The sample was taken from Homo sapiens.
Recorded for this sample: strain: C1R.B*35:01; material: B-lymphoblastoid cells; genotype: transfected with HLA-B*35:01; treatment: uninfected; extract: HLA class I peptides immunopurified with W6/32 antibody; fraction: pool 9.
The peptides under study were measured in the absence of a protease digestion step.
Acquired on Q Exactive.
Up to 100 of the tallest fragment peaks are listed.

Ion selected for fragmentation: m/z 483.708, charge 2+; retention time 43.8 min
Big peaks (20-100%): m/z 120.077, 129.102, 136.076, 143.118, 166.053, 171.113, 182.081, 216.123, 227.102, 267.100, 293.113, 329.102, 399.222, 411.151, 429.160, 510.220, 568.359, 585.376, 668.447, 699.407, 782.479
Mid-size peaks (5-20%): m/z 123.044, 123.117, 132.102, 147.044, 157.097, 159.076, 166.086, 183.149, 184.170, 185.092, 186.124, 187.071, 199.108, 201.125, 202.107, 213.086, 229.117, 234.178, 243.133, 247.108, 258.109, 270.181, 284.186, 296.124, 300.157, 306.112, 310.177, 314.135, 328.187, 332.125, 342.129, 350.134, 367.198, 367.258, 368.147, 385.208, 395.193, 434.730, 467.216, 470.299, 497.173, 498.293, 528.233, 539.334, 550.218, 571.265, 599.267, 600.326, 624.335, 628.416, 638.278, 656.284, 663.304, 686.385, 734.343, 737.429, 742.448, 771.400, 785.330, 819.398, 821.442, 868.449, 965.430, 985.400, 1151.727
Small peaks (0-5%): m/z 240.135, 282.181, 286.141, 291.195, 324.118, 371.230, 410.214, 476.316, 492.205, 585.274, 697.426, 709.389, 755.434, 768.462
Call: DPESVAGEY
Certainty: 99%
Alternatives: none
Modified residues: none
Elemental formula: C41H59N9O18
Calculated mass: 965.3978 Da
Explained intensity: 31%
Backbone bonds with an ion: 7 of 8
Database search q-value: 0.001
Protein: Eukaryotic translation initiation factor 3 subunit L (EIF3L, Q9Y262)
Position in protein: 252-260
Precursor neutral mass: 965.401 Da
Stretches of unproven order: D1-P2
Marked peaks:
| m/z | ion |
|---|---|
| 182.081 | y1 |
| 368.147 | y3 |
| 213.086 | b2 |
| 342.129 | b3 |
| 429.160 | b4 |
| 528.233 | b5 |
| 599.267 | b6 |
| 656.284 | b7 |
| 785.330 | b8 |
| 293.113 | y2-18 |
| 350.134 | y3-18 |
| 324.118 | b3-18 |
| 411.151 | b4-18 |
| 510.220 | b5-18 |
| 638.278 | b7-18 |
| 185.092 | a2 |
| 314.135 | a3 |
| 258.109 | internal AGE |
| 136.076 | imm(Y) |
Likely co-fragmented peptide: VAVEVVTTM(ox) [z=2] - y1 166.053, b2 171.113, y2 267.100, b3 270.181, b4 399.222, y4 467.216, b5 498.293